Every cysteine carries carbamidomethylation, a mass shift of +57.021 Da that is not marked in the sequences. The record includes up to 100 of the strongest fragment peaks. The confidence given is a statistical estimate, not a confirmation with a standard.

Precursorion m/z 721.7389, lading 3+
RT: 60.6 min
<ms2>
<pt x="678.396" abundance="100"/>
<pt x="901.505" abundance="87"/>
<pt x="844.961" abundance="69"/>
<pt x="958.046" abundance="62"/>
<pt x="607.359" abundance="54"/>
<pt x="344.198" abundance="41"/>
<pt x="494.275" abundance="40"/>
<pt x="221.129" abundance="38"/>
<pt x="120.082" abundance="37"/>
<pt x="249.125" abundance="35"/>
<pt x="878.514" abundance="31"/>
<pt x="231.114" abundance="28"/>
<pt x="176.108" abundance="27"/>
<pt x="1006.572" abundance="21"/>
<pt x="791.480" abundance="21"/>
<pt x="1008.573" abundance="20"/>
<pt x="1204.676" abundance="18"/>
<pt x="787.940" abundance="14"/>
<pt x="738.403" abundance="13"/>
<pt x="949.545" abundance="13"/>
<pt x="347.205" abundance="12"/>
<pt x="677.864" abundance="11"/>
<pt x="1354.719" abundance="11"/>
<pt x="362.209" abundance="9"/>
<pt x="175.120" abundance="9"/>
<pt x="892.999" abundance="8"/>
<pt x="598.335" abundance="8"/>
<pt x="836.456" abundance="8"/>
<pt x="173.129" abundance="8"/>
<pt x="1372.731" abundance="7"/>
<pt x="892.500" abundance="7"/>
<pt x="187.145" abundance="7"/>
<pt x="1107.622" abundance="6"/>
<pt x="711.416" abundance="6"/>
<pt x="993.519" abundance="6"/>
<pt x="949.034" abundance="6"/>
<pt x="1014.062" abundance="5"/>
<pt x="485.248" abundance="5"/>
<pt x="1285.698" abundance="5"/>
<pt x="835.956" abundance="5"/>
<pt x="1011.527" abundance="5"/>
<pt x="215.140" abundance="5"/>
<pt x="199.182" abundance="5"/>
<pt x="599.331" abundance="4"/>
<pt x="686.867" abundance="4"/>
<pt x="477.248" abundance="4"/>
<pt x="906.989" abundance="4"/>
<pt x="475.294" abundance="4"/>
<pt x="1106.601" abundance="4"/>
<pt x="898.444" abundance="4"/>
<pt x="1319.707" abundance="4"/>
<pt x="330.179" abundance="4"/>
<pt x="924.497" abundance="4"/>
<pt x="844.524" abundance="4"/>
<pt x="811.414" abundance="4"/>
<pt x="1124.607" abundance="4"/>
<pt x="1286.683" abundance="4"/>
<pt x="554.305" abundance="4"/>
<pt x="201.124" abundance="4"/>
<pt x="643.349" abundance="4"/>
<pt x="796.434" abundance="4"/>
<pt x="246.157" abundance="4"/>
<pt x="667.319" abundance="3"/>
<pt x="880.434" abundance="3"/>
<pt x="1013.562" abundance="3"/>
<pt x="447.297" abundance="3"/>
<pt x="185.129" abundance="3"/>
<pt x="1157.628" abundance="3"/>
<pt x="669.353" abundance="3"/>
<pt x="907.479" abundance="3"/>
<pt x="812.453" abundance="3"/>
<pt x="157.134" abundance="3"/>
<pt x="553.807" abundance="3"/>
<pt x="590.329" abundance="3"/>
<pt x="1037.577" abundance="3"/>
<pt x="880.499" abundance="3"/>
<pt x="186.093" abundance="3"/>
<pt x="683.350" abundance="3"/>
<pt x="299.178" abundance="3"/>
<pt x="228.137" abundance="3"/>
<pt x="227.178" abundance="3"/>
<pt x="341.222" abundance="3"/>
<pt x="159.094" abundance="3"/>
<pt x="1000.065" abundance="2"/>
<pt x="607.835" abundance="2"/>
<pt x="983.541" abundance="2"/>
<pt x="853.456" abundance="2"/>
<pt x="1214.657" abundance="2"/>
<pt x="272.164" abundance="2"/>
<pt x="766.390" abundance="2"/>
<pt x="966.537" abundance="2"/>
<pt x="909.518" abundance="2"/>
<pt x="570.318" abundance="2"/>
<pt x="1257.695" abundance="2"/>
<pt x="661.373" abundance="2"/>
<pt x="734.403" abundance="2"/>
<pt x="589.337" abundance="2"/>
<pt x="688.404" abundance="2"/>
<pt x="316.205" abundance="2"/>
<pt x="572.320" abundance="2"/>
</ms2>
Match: FTILNVRDPTGASIALFTAR
Match confidence: 0.99
Modifications: none; Precursor mass error: +4.7 ppm; Matched intensity: 86%; From protein: Tyrosine-protein phosphatase non-receptor type 9 (PTPN9, P43378); Location: 96-115; Neutral mass: 2162.195 Da; Stretches of unproven order: none
Assignments: y(1) (175.120), y(2) (246.157), y(3) (347.205), y(4) (494.275), y(5) (607.359), y(6) (678.396), y(7) (791.480), y(8) (878.514), y(9) (949.545), y(10) (1006.572), y(11) (1107.622), y(12) (1204.676), y(13) (1319.707), y(14)++ (738.403), y(15)++ (787.940), y(16)++ (844.961), y(17)++ (901.505), y(18)++ (958.046), y(19)++ (1008.573), b(2) (249.125), b(3) (362.209), b(4) (475.294), b(5) (589.337), b(6) (688.404), b(10) (1157.628), b(11) (1214.657), b(11)++ (607.835), b(12) (1285.698), b(12)++ (643.349), b(13) (1372.731), b(13)++ (686.867), y(3)-NH3 (330.179), y(4)-NH3 (477.248), y(5)-NH3 (590.329), y(6)-NH3 (661.373), y(16)-H2O++ (835.956), y(16)-NH3++ (836.456), y(17)-H2O++ (892.500), y(17)-NH3++ (892.999), y(18)-H2O++ (949.034), y(19)-NH3++ (1000.065), b(2)-H2O (231.114), b(3)-H2O (344.198), b(10)-H2O++ (570.318), b(13)-H2O (1354.719), b(13)-H2O++ (677.864), b(14)-H2O++ (734.403), a(2) (221.129), a(4) (447.297), a(12) (1257.695), int IA-CO (157.134), int SI-CO (173.129), int IA (185.129), int TI-CO (187.145), int IL-CO (199.182), int SI (201.124), int TI (215.140), int IL (227.178), int LN (228.137), int ASI (272.164), int ILN (341.222), int NVRD (485.248), imm(F) (120.082)

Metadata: Biological source: Homo sapiens. Proteins were subjected to digestion with trypsin. Ions fragmented via HCD.